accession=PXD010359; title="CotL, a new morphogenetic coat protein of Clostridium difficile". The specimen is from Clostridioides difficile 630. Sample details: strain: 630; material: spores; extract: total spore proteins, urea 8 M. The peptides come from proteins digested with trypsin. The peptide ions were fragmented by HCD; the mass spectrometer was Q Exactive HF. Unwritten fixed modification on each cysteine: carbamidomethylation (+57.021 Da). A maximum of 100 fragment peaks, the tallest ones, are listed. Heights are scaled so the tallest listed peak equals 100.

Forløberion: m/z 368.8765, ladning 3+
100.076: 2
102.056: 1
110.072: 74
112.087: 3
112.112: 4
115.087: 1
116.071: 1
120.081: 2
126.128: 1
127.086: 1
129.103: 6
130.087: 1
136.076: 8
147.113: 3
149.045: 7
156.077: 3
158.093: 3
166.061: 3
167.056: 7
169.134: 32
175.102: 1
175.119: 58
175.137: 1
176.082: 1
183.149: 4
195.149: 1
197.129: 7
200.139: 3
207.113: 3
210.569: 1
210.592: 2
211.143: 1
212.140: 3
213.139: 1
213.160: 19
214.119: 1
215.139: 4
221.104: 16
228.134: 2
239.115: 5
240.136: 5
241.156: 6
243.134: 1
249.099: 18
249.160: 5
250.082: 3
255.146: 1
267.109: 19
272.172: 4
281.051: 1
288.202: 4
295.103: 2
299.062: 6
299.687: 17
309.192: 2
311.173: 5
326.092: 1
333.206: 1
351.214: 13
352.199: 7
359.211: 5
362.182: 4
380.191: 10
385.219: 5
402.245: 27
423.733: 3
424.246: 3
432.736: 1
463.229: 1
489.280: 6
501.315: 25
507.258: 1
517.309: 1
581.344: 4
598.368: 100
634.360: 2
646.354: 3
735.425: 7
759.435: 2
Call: [Delta:H(2)C(2)]-TLEHPVNIR - strong, 90%
Monoisotopic mass: 1103.6087 Da
Precursor error: -1.0 ppm
Share of listed intensity explained: 76%
Cleavages seen: 8 of 8
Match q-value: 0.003
Protein match: Spore-coat protein, manganese catalase (cotCB, Q189E4)
Position in protein: 7-15
Organism: Clostridioides difficile
Neutral mass: 1103.608 Da
Stretches of unproven order: none
Fragment annotation: y1 at 175.12, y2 at 288.20, y3 at 402.25, y4 at 501.32, y5 at 598.37, y5++ at 299.69, y6 at 735.43, y7++ at 432.74, y8++ at 489.28, b2 at 241.16, b4 at 507.26, y1-NH3 at 158.09, y3-NH3 at 385.22, y5-NH3 at 581.34, y7-H2O++ at 423.73, a1 at 100.08, a2 at 213.16, int. PV-CO at 169.13, int. PV at 197.13, int. NI-CO at 200.14, int. VN at 214.12, int. LE-CO at 215.14, int. NI at 228.13, int. EH-CO at 239.12, int. LE at 243.13, int. EH-H2O at 249.10, int. EH at 267.11, int. PVN at 311.17, int. LEH-H2O at 362.18, int. LEH at 380.19, int. EHPV at 463.23, E immonium at 102.06, H immonium at 110.07, R-NH3 immonium at 112.09